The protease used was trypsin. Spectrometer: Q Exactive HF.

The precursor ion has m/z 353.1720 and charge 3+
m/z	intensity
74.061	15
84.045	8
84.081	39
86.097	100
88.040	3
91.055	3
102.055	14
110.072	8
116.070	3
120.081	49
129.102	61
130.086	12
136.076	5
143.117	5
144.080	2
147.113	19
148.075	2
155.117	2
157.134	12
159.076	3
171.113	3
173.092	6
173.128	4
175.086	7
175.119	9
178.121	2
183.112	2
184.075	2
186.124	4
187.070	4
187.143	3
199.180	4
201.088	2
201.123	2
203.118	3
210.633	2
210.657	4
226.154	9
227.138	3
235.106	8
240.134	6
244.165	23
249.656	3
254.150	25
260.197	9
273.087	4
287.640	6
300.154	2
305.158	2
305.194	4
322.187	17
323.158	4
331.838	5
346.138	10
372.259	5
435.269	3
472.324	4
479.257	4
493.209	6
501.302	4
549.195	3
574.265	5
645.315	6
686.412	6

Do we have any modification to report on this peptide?
Yes. Modification entry: oxidation on M1.

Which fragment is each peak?
- y1^2+, 74.061
- E-H2O immonium, 84.045
- K-NH3 immonium, 84.081
- D immonium, 88.040
- E immonium, 102.055
- F immonium, 120.081
- y1-H2O, 129.102
- y1-NH3, 130.086
- y1, 147.113
- y3-NH3^2+, 178.121
- y2-H2O, 226.154
- y2-NH3, 227.138
- y2, 244.165
- parent-CH4SO^3+, 331.838
- b3-CH4SO, 346.138
- y3, 372.259
- b4-CH4SO, 493.209
- y4, 501.302

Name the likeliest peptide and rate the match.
{"M[Oxidation]FDFEKPK": "almost certain"}

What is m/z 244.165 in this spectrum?
Peak m/z 244.165 -> y2: the last 2 residues (PK), charge 1+.

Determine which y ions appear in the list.
y1, y2, y3 and y4.

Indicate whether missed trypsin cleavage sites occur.
No, none.

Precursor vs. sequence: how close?
-0.8 ppm, based on a calculated m/z of 353.1723.